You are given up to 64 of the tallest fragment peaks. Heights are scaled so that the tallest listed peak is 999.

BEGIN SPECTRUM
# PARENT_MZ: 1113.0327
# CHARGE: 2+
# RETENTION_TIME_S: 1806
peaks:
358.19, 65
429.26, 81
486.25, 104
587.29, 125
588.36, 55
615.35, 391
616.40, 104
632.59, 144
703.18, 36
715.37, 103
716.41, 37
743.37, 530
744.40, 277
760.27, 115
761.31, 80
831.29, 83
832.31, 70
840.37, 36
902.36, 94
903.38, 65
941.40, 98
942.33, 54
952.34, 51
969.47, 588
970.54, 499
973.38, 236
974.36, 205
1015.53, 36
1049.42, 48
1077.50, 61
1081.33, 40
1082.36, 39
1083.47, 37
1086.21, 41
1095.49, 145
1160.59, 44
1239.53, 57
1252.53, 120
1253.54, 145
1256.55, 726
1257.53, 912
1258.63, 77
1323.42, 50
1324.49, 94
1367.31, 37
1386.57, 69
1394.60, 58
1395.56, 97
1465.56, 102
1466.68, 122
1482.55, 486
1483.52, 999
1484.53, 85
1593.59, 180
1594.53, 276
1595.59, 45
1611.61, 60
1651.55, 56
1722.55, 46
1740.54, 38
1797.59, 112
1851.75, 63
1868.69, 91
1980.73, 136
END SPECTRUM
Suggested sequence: [TMT6plex]-GAAGEQPEPGEAAAGGAAEEAR
P(correct): 99%
Modifications: a TMT 6/10/11-plex tag on the N-terminus
Calculated mass: 2224.0559 Da
Precursor error: -2.3 ppm
Intensity explained: 50%
Backbone bonds with an ion: 12 of 21
Order not shown by the fragments: G1-A2, P9-E11, G16-R22
Fragment annotation: 703.18 is y7+ | 760.27 is y8+ | 831.29 is y9+ | 902.36 is y10+ | 973.38 is y11+ | 1256.55 is y14+ | 1482.55 is y16+ | 358.19 is b2+ | 429.26 is b3+ | 486.25 is b4+ | 615.35 is b5+ | 743.37 is b6+ | 840.37 is b7+ | 969.47 is b8+ | 1252.53 is b11+ | 1394.60 is b13+ | 1239.53 is y14-NH3+ | 1593.59 is y17-NH3+ | 952.34 is b8-NH3+ | 1049.42 is b9-NH3+ | 587.29 is a5+ | 715.37 is a6+ | 941.40 is a8+ | 1095.49 is a10+ | 1465.56 is b14+ or y16-NH3+ | 616.40 is b5+ iso1 | 744.40 is b6+ iso1 | 903.38 is y10+ iso1

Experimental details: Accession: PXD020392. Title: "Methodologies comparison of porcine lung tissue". Sample origin: Sus scrofa domesticus. The sample: material: lung tissue; tmt mix: control and hydrogen sulfide inhalation lung samples; fraction: fraction 4. Digested with trypsin. Instrument: Orbitrap Fusion Lumos, CID. MS2 resolution: low (0.5 m/z tolerance).